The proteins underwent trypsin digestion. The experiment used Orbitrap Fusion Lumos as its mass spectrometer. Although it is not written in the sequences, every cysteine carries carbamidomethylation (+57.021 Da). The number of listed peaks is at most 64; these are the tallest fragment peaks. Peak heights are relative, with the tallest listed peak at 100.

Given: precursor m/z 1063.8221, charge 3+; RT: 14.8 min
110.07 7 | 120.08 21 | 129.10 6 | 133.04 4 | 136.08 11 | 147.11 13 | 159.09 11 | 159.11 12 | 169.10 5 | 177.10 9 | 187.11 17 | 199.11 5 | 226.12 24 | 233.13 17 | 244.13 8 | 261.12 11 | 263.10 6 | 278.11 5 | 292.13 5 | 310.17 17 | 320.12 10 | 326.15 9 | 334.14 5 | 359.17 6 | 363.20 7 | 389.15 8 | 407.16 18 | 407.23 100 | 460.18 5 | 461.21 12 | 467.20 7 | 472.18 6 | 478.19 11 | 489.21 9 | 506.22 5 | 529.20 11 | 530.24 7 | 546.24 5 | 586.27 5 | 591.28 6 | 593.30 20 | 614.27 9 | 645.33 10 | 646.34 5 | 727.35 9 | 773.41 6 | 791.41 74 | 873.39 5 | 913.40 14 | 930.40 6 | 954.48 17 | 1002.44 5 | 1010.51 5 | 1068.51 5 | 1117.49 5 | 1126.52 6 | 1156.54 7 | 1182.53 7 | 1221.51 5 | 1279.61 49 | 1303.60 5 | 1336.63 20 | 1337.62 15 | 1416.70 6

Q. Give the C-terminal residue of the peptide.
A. The residue is lysine (K).

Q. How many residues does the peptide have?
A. Its length is 29 residues.

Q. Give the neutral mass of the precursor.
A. With 1.00728 as the proton mass, (m/z − 1.00728) × 3 = 3188.444 Da.

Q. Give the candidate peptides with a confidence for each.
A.
- VSGFDALSNGAHFICNYGPGGNYPTWPYK, probability 99%

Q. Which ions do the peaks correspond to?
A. 110.07: imm. H; 120.08: imm. F; 129.10: y1-H2O+; 133.04: imm. C(cam); 136.08: imm. Y; 147.11: y1+; 159.09: imm. W; 159.11: a2+; 169.10: b2-H2O+; 187.11: b2+; 199.11: int PT; 226.12: b3-H2O+; 233.13: int YP-CO; 244.13: b3+; 261.12: int YP; 263.10: int FD; 278.11: int NY; 292.13: int SGF; 310.17: y2+; 320.12: int GFD; 326.15: int PGGN; 334.14: int FDA; 407.16: int SGFD; 407.23: y3+; 489.21: int PGGNY; 506.22: b5+; 593.30: y4+; 773.41: y6-H2O+; 791.41: y6+; 954.48: y7+; 1002.44: b11-NH3+; 1068.51: y8+; 1156.54: b12+; 1279.61: y11+; 1303.60: b13+; 1336.63: y12+; 1416.70: b14+

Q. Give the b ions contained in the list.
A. b2, b3, b5, b12, b13 and b14.

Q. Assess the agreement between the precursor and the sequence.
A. Compared with the calculated m/z (1063.8223), the error amounts to -0.2 ppm.

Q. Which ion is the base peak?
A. m/z 407.23 represents y3+, namely the last 3 residues (PYK), charge 1+.

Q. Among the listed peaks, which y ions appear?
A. y1, y2, y3, y4, y6, y7, y8, y11 and y12.